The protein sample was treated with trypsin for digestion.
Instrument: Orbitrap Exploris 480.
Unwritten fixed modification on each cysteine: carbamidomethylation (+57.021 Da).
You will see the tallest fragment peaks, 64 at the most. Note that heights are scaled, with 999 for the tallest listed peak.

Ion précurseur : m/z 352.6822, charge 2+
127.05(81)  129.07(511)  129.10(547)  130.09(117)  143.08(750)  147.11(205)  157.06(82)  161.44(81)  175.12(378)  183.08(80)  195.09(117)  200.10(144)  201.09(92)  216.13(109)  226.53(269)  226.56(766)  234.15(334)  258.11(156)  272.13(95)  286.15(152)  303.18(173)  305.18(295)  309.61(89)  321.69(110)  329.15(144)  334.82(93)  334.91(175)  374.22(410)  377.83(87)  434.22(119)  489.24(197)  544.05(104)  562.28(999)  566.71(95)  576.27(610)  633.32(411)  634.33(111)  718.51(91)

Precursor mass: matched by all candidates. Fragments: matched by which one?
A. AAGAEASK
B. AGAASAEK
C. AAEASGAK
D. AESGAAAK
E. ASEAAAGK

Candidate A, AAGAEASK.

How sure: 99%
Fragment matches: 147.11: y(1) | 234.15: y(2) | 305.18: y(3) | 434.22: y(4) | 562.28: y(6) | 633.32: y(7) | 143.08: b(2) | 200.10: b(3) | 129.10: y(1)-H2O | 130.09: y(1)-NH3 | 216.13: y(2)-H2O | 258.11: int. GAE | 272.13: int. AEA | 329.15: int. AGAE